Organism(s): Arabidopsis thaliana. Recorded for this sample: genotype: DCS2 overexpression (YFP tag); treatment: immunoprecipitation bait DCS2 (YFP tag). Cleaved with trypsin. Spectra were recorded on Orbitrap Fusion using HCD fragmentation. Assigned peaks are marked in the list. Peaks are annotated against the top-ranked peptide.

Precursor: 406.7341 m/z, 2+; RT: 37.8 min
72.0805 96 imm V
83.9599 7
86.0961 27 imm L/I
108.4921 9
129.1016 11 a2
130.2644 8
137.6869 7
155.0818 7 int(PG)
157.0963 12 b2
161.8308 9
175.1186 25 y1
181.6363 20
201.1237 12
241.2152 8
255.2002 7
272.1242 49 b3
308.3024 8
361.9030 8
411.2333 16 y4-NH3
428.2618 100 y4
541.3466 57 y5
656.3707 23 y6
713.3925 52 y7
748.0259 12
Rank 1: VGDIPGVR
Reliability: 99%
Chemical formula: C35H61N11O11; Monoisotopic mass: 811.4552 Da; Matched intensity: 80%; Bond coverage: 5 of 7; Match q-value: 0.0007; Observed mass: 811.454 Da; Stretches of unproven order: P5-V7